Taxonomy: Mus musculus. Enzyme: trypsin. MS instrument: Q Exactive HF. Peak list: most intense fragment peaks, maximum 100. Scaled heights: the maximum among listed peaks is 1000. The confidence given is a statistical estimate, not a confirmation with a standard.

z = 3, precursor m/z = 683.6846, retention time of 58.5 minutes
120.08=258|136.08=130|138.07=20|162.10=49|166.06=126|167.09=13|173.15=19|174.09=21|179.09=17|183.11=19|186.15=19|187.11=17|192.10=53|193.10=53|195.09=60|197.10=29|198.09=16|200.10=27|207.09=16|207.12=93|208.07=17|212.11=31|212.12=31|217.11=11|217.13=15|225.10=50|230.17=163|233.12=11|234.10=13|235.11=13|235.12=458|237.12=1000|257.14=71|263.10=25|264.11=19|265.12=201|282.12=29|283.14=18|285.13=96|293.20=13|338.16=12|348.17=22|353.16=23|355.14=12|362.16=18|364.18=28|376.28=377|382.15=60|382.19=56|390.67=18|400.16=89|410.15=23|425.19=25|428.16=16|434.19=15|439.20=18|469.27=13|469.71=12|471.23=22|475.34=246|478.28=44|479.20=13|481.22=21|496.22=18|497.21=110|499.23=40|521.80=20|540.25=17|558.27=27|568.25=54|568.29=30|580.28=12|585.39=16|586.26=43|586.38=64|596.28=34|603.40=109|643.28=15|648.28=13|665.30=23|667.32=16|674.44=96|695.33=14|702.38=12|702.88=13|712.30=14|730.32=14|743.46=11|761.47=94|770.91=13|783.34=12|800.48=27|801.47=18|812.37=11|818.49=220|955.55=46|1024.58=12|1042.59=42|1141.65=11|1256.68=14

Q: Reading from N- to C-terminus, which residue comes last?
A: K, that is, lysine.

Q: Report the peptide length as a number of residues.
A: 16 residues in total.

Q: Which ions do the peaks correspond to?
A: y1 = 376.28, y2 = 475.34, y3 = 603.40, y4 = 674.44, y5 = 761.47, y6 = 818.49, y7 = 955.55, y7(2+) = 478.28, y8 = 1042.59, y8(2+) = 521.80, y9 = 1141.65, y10 = 1256.68, y11(2+) = 702.38, y12(2+) = 770.91, b2 = 265.12, y3-H2O = 585.39, y3-NH3 = 586.38, y5-H2O = 743.46, y6-H2O = 800.48, y6-NH3 = 801.47, y7-H2O(2+) = 469.27, y8-H2O = 1024.58, a2 = 237.12, int HG-CO = 167.09, int VS = 187.11, int HG = 195.09, int SH-CO = 197.10, int AQ = 200.10, int SH-H2O = 207.09, int PH-CO = 207.12, int SH = 225.10, int FD-CO = 235.11, int PH = 235.12, int HF-CO = 257.14, int FD = 263.10, int SHG-H2O = 264.11, int SHG = 282.12, int HF = 285.13, int HGSA = 353.16, int FPH = 382.19, int HFD = 400.16, int PHFD = 497.21, int HFDV = 499.23, int PHFDV = 596.28, imm F = 120.08, imm Y = 136.08, cleaved tag = 230.17, y11(2+)+i = 702.88

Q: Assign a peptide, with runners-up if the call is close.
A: TYFPHFDVSHGSAQVK(tmt)
Probability correct: 99%

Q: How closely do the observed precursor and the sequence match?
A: Theory gives m/z 683.6846; the error is then +0.1 ppm.

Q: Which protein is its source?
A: Hemoglobin subunit alpha (Hba, P01942), residues 42 to 57; it is shared, with other genes numbering 8.

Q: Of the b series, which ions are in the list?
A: b2.

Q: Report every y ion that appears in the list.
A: y1, y2, y3, y4, y5, y6, y7, y8, y9, y10, y11 and y12.